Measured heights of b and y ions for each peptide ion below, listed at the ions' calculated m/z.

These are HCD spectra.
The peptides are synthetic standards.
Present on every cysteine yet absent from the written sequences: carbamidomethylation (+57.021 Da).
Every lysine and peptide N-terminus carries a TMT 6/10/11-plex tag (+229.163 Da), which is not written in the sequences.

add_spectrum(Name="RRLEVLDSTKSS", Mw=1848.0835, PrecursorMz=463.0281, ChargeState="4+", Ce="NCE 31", mz_values=[106.050, 193.082, 262.171, 295.194, 332.889, 371.231, 392.753, 400.242, 442.287, 498.829, 533.303, 550.340, 553.010, 556.343, 582.021, 599.859, 650.383, 651.387], intensity_values=[10, 18, 2, 2, 1, 26, 6, 5, 5, 7, 2, 25, 100, 54, 14, 14, 5, 4], ann=["y1", "y2", "b4+++", "b5+++", "b6+++", "b7+++", "b4++", "b8+++", "b5++", "b6++", "y8++", "y3", "b10+++", "b7++", "b11+++", "b8++", "b9++", "y4"])

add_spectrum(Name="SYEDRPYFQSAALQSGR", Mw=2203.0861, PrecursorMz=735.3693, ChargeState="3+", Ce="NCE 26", mz_values=[175.119, 317.202, 319.172, 440.722, 447.231, 480.266, 560.315, 570.780, 609.308, 631.352, 644.314, 662.836, 702.389, 708.343, 724.335, 740.886, 787.378, 789.421, 798.400, 822.896, 862.921, 879.438, 880.436, 943.468, 986.984, 1015.495, 1064.548, 1324.664], intensity_values=[21, 8, 6, 64, 5, 4, 6, 5, 46, 17, 4, 7, 16, 12, 44, 100, 17, 27, 81, 33, 4, 28, 5, 27, 11, 25, 8, 23], ann=["y1", "b1", "y3", "b5++", "y4", "b2", "y5", "b7++", "b3", "y6", "b8++", "y12++", "y7", "b9++", "b4", "y13++", "b11++", "y8", "y14++", "b12++", "y15++", "b13++", "b5", "b14++", "b15++", "b16++", "y10", "y12"])

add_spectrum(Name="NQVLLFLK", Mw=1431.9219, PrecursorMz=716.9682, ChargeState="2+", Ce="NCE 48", mz_values=[344.213, 376.276, 472.272, 489.360, 571.340, 636.428, 684.424, 749.512, 797.508, 862.596, 944.577, 961.665], intensity_values=[81, 48, 100, 20, 55, 15, 37, 8, 14, 5, 3, 1], ann=["b1", "y1", "b2", "y2", "b3", "y3", "b4", "y4", "b5", "y5", "b6", "y6"])

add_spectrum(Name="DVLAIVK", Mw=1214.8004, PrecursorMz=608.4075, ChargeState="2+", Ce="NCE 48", mz_values=[345.197, 376.276, 444.266, 475.344, 557.350, 588.428, 628.387, 659.465, 741.471, 772.549, 840.539, 871.618], intensity_values=[100, 38, 31, 19, 30, 8, 32, 7, 8, 4, 1, 4], ann=["b1", "y1", "b2", "y2", "b3", "y3", "b4", "y4", "b5", "y5", "b6", "y6"])

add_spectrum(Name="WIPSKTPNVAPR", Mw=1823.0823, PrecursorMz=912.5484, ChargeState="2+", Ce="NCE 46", mz_values=[175.119, 272.172, 343.209, 416.250, 442.277, 529.334, 626.386, 648.385, 653.373, 691.913, 754.421, 1198.711, 1295.763, 1408.847], intensity_values=[11, 16, 8, 100, 7, 32, 2, 2, 19, 4, 3, 3, 23, 5], ann=["y1", "y2", "y3", "b1", "y4", "b2", "b3", "y10++", "y6", "b8++", "y7", "y9", "y10", "y11"])

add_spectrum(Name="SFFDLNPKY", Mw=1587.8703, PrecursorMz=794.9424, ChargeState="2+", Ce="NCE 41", mz_values=[317.202, 464.271, 539.339, 611.339, 636.392, 704.405, 726.366, 750.435, 839.450, 863.519, 953.493, 978.546, 1050.546, 1125.614, 1272.683], intensity_values=[28, 22, 7, 12, 70, 3, 100, 13, 18, 9, 26, 3, 1, 2, 1], ann=["b1", "b2", "y2", "b3", "y3", "b8++", "b4", "y4", "b5", "y5", "b6", "y6", "b7", "y7", "y8"])

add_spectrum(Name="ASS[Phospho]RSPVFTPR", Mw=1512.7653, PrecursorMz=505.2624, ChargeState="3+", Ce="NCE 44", mz_values=[175.119, 272.172, 301.207, 358.708, 373.219, 388.239, 520.288, 619.356, 716.409, 803.441], intensity_values=[100, 40, 30, 8, 15, 12, 54, 25, 40, 17], ann=["y1", "y2", "b1", "y6++", "y3", "b2", "y4", "y5", "y6", "y7"])